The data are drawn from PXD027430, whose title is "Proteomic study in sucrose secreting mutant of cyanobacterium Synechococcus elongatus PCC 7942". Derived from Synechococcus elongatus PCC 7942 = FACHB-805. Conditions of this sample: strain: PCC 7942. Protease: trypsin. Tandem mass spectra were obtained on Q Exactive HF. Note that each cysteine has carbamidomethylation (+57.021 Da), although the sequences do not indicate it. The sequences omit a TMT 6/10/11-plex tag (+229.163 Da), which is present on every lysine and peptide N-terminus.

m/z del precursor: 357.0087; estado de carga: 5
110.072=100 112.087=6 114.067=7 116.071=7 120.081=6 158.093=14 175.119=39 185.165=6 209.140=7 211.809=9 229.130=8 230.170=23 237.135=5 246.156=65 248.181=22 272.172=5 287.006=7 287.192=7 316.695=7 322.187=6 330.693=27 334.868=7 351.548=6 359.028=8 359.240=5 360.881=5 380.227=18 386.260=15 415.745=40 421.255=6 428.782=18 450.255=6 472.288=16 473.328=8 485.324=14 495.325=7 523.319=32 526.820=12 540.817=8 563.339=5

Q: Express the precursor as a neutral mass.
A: The value is 1780.007 Da, the product of (m/z − 1.00728) and 5.

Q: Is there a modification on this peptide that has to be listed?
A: Modifications to report: none.

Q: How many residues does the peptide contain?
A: Number of residues: 14.

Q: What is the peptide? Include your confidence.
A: GVHHVALHVQDLAR (near certain, 99%)

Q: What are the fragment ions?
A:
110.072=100 [immonium H] 112.087=6 [immonium R-NH3] 114.067=7 [n/a] 116.071=7 [n/a] 120.081=6 [n/a] 158.093=14 [y1-NH3] 175.119=39 [y1] 185.165=6 [n/a] 209.140=7 [VH-CO internal] 211.809=9 [n/a] 229.130=8 [y2-NH3] 230.170=23 [tag ion] 237.135=5 [VH internal] 246.156=65 [y2] 248.181=22 [n/a] 272.172=5 [n/a] 287.006=7 [n/a] 287.192=7 [b1] 316.695=7 [n/a] 322.187=6 [ALH internal] 330.693=27 [b4²⁺] 334.868=7 [n/a] 351.548=6 [n/a] 359.028=8 [n/a] 359.240=5 [y3] 360.881=5 [b8³⁺] 380.227=18 [b5²⁺] 386.260=15 [b2] 415.745=40 [b6²⁺] 421.255=6 [HVAL internal] 428.782=18 [n/a] 450.255=6 [n/a] 472.288=16 [b7²⁺] 473.328=8 [n/a] 485.324=14 [n/a] 495.325=7 [a3] 523.319=32 [b3] 526.820=12 [n/a] 540.817=8 [b8²⁺] 563.339=5 [n/a]

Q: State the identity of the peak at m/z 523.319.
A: m/z 523.319 is labelled b3, which refers to the first 3 residues (GVH), charge 1+.